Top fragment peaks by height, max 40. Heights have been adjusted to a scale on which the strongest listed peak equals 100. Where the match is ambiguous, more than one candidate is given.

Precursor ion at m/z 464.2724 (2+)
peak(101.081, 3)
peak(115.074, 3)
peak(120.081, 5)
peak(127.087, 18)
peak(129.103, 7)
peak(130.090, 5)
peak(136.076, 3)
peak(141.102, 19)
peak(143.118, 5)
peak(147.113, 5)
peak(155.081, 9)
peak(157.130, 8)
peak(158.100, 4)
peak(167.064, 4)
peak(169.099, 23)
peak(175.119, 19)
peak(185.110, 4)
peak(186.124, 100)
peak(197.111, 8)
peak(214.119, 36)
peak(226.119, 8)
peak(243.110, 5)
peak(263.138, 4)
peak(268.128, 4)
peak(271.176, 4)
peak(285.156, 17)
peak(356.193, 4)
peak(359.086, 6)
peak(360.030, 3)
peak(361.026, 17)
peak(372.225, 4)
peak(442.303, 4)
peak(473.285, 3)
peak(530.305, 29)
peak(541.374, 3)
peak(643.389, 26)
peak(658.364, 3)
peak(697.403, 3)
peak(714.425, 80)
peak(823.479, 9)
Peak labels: 175.119 is y_1 +R, 473.285 is y_4 +NAI, 530.305 is y_5 +G, 643.389 is y_6 +L, 714.425 is y_7 +A, 214.119 is b_2 +NV, 285.156 is b_3 +A, 271.176 is y_2-NH3, 697.403 is y_7-NH3, 268.128 is b_3-NH3, 186.124 is a_2, 243.110 is int(GNA), 356.193 is int(ALGN)
Assignment: NVALGNAIR 0.99
Chemical formula: C39H70N14O12; Matched intensity: 63%; Bonds covered: 5 of 8; Organism: Homo sapiens; Observed mass: 926.530 Da

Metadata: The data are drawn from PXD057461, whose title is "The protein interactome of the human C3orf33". The sample material stems from Homo sapiens. Sample details: strain: U2OS; material: cells; genotype: stable expression of 3xFlag-tagged C3orf33; treatment: anti-Flag affinity purification; medium: DMEM high glucose with 10% FBS; extract: anti-Flag bead eluate (3xFlag peptide competition). The digestion used trypsin. The mass spectrometer used for acquisition was Q Exactive.